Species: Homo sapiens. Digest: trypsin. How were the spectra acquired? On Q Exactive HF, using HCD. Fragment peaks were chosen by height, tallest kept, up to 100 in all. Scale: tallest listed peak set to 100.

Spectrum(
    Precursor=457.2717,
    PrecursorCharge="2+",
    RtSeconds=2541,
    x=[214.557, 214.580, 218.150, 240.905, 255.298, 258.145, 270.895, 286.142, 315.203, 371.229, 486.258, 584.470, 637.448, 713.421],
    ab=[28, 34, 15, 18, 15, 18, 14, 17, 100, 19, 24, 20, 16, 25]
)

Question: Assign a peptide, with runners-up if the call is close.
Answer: K(lac)GLDIPAK
Confidence: 0.90

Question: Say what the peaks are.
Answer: y3 315.203; y7 713.421; b4 486.258; b3 371.229; b2 258.145; int. GLD 286.142; y2 218.150